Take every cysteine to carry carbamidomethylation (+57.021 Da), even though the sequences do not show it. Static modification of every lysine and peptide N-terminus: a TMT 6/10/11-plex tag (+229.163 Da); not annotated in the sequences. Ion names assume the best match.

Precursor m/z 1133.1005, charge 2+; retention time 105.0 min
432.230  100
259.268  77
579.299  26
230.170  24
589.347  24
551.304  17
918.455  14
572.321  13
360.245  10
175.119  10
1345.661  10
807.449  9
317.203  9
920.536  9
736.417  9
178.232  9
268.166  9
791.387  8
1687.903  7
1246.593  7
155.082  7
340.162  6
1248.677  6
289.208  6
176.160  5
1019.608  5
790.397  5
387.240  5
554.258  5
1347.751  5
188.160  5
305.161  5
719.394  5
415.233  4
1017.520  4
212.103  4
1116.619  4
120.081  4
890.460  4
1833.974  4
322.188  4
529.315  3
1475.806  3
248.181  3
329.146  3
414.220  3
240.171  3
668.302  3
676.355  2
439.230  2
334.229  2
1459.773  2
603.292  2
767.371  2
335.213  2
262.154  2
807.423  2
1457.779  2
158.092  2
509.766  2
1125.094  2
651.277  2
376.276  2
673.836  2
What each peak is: {"175.12": "y1 +R", "322.19": "y2 +F", "589.35": "y5 +PGI", "736.42": "y6 +F", "807.45": "y7 +A", "920.54": "y8 +L", "1019.61": "y9 +V", "1248.68": "y11 +NN(deam)", "1347.75": "y12 +V", "1475.81": "y13 +Q", "1833.97": "y16 +FPN", "317.20": "b1 +S", "432.23": "b2 +D", "579.30": "b3 +F", "676.36": "b4 +P", "790.40": "b5 +N", "918.46": "b6 +Q", "1017.52": "b7 +V", "1246.59": "b9 +NN(deam)", "1345.66": "b10 +V", "158.09": "y1-NH3", "305.16": "y2-NH3", "572.32": "y5-NH3", "719.39": "y6-NH3", "414.22": "b2-H2O", "289.21": "a1", "551.30": "a3", "890.46": "a6", "155.08": "PG internal", "212.10": "PN internal", "268.17": "PGI internal", "329.15": "VNN(deam) internal", "340.16": "PNQ internal", "415.23": "FPGI internal", "439.23": "PNQV internal", "668.30": "PNQVNN(deam) internal", "120.08": "imm. F", "230.17": "cleaved tag"}
Proposed peptides:
* SDFPNQVNN(deam)VLAFPGIFR | 55%
* SDFPNQVN(deam)NVLAFPGIFR | 40%
Positional isomers that this scan does not fully resolve.
Species: Bacillus subtilis
Precursor neutral mass: 2264.186 Da

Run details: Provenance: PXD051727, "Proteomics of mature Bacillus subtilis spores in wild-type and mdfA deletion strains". Sampled organism(s): Bacillus subtilis PY79. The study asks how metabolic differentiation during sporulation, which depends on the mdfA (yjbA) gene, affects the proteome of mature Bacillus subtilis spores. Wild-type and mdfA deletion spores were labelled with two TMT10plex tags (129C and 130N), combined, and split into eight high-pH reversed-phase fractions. The sample: strain: PY79; material: mature spores; extract: high pH reversed-phase peptide fraction; fraction: 6. Digestion of the proteins employed trypsin. Instrument used: Orbitrap Fusion.